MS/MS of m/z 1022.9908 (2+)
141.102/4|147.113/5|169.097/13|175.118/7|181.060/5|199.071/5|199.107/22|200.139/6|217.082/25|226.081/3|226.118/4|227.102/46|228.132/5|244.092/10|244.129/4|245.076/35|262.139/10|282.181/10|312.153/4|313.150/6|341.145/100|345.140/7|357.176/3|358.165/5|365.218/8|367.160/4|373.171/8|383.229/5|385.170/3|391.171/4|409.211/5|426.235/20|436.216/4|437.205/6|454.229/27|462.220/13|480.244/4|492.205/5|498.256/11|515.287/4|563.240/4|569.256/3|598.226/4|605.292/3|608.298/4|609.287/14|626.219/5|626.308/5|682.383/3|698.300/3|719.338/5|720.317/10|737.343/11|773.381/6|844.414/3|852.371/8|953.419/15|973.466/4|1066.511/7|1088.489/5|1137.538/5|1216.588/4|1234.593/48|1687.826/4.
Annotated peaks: {"y1": 147.11, "y2": 262.14, "y4": 462.22, "y5": 609.29, "y6": 737.34, "y7": 852.37, "y8": 953.42, "y9": 1066.51, "y10": 1137.54, "y11": 1234.59, "y15": 1687.83, "y15++": 844.41, "b2": 245.08, "b3": 358.17, "b6": 698.30, "y2-H2O": 244.13, "y3-H2O": 373.17, "y6-H2O": 719.34, "y6-NH3": 720.32, "y11-H2O": 1216.59, "b4-H2O": 437.21, "a2": 217.08, "int LPA": 282.18, "int PEN": 341.15, "int TDQ": 345.14, "int ENL": 357.18, "int PAIT": 383.23, "int IPEN": 454.23, "int TDQF": 492.21, "int PAITD": 498.26}
Peptide candidates:
#1 DEIPENLPAITDQFAEDK [confident]
Modified residues: none
Calculated monoisotopic mass: 2043.9637 Da
Mass error: +1.6 ppm
Matched intensity: 63%
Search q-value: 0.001
Protein: Albumin (ALB, A0A6I9IHM8)
Residues: 319-336
Organism: Vicugna pacos
Order not fixed by the main ion series: D1-E2, P4-N6, A15-E16

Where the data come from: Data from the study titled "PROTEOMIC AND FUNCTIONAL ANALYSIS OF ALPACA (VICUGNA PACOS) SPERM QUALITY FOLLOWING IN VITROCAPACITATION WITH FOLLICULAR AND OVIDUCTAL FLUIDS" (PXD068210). In terms of species, the sample is from Vicugna pacos. Sample details: material: follicular fluid; time: preovulatory (7-9 mm follicles). Peptides were produced with trypsin as the protease. The peptide ions were fragmented by HCD; the mass spectrometer was Q Exactive.